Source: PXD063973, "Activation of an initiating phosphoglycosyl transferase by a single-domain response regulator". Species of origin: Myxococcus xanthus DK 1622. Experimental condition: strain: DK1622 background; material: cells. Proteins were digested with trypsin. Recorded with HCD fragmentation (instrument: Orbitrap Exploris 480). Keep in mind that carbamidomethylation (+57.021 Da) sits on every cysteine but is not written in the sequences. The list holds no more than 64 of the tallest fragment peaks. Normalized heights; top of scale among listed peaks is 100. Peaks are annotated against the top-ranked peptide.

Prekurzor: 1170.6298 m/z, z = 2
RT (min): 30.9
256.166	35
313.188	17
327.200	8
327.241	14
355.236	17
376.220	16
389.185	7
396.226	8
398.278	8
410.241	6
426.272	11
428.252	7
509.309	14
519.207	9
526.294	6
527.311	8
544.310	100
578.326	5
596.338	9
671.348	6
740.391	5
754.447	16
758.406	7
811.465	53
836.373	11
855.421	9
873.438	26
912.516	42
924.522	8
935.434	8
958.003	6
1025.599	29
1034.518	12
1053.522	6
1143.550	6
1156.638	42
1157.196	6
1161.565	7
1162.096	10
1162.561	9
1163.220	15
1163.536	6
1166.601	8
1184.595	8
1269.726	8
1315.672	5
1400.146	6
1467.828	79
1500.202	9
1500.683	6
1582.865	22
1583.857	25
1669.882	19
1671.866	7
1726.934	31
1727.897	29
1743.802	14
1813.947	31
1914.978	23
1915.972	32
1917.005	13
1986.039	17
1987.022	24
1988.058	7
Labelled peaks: y3 +TQK = 376.220 | y5 +PA = 544.310 | y7 +PI = 754.447 | y8 +G = 811.465 | y9 +T = 912.516 | y10 +L = 1025.599 | y11 +M = 1156.638 | y12 +I = 1269.726 | y14 +PT = 1467.828 | y15 +D = 1582.865 | y16 +S = 1669.882 | y17 +G = 1726.934 | y18 +S = 1813.947 | y19 +T = 1914.978 | y19^2+ = 958.003 | y20 +A = 1986.039 | b3 +IAA = 256.166 | b4 +V = 355.236 | b5 +A = 426.272 | b6 +T = 527.311 | b9 +SGS = 758.406 | b10 +D = 873.438 | b14 = 1315.672 | y5-H2O = 526.294 | y21-NH3^2+ = 1034.518 | b6-H2O = 509.309 | b7-H2O = 596.338 | b9-H2O = 740.391 | b10-H2O = 855.421 | b12-H2O = 1053.522 | b13-H2O = 1166.601 | a4 = 327.241 | a5 = 398.278 | p-NH3^2+ = 1162.096 | int AAVA = 313.188 | y15 isotope = 1583.857 | y19 isotope = 1915.972
Assignment: IAAVATSGSDPTIMLTGPIPATQK - 0.99
Mods: none
Molecular formula: C102H174N26O34S
Precursor error: +1.9 ppm
Intensity explained: 76%
Protein: Acetyl-CoA acetyltransferase family protein (MXAN_6988, Q1CWX1)
Residues: 286-309
Observed mass: 2339.245 Da
Stretches of unproven order: I1-A3, P11-T12, P18-I19, P20-A21, T22-K24